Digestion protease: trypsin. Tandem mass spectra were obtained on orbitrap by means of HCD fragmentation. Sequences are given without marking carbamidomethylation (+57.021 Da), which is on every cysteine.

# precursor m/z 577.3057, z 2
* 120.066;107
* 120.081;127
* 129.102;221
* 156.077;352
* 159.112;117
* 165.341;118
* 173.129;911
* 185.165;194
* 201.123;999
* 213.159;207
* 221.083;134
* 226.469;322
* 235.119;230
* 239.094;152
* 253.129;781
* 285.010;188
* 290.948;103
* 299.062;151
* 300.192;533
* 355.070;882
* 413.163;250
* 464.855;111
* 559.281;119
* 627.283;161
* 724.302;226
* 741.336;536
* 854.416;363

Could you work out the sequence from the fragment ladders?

The 2+ precursor ion, m/z 577.3057, has neutral mass 1152.597 Da.

The y series is read from the C-terminus and starts from water plus a proton (19.018):
y1 156.077: +137.059 = H
y2 253.129: +97.052 = P
y3 413.163: +160.034 = C(+57.02)
y5 627.283: +214.120 = a gap consistent with L/I + T
y6 741.336: +114.053 = N
y7 854.416: +113.080 = L/I
Interval from the last y ion to the full peptide (MH+): 299.19 = residues not identified by this step

Reading the b ions from the N-terminus, with a proton (1.007) as the start:
b2 201.123: +200.116 = a gap consistent with L/I + S, or T + V
b3 300.192: +99.069 = V

From these steps alone: [200.116]VLN[214.120]CPH. Any L could be I.

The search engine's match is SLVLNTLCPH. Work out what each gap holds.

- SL: calculated 200.116, observed 200.116
- TL: calculated 214.132, observed 214.120
Its calculated mass is 1152.596 Da, and the precursor gives 1152.597.

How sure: high
Labelled peaks: 156.08 y1; 253.13 y2; 413.16 y3; 627.28 y5; 741.34 y6; 854.42 y7; 201.12 b2; 300.19 b3; 235.12 y2-H2O; 724.30 y6-NH3; 173.13 a2; 185.17 internal LV-CO; 213.16 internal LV